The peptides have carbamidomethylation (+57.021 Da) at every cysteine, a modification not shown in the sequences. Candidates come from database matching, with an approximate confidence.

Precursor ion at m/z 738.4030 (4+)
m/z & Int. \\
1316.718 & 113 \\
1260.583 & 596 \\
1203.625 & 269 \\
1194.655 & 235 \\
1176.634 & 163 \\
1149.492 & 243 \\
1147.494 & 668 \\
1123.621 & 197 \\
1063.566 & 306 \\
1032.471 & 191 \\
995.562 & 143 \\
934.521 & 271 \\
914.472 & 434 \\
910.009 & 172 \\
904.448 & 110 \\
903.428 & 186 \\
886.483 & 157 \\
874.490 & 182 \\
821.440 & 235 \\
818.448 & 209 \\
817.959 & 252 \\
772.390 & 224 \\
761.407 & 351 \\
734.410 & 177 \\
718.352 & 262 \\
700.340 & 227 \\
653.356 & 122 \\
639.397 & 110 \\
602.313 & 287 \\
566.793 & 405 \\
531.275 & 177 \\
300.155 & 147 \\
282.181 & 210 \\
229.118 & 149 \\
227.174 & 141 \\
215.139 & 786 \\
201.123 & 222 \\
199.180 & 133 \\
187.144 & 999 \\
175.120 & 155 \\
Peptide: RTFEPSPVFAALIAQQAGADQITLHLR
Est. probability: 0.80
Other contenders: RTFEPSPVFAALLAQQAGADQITLHLR, probability 0.10
Peak annotations (best match): y1 (175.120); internal-LI-CO (199.180); internal-LI (227.174); b9^2+ (531.275); b10^2+ (566.793); b11^2+ (602.313); y5 (639.397); y12-NH3^2+ (653.356); b6-H2O (700.340); b6 (718.352); y14^2+ (761.407); y15^2+ (817.959); y16^2+ (874.490); a8 (886.483); y17^2+ (910.009); b8 (914.472); y8 (995.562); y10 (1123.621); y11-H2O (1176.634); y11 (1194.655); b11 (1203.625); b12 (1316.718)
Looks chimeric with: TLIDEMYDFTVK, 2+, precursor 737.86. Ions: b2 (215.139); y6 (772.390); y7 (903.428); y8 (1032.471); y9 (1147.494); y10 (1260.583)

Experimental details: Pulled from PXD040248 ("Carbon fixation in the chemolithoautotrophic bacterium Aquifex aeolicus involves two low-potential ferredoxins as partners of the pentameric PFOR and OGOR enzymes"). Species sampled: Aquifex aeolicus. Conditions of this sample: strain: VF5; material: cells; medium: SME mineral medium with H2/CO2 and thiosulfate; time: late exponential phase; extract: soluble fraction. Proteolytic enzyme: trypsin. Mass spectrometer Q Exactive, fragmentation HCD.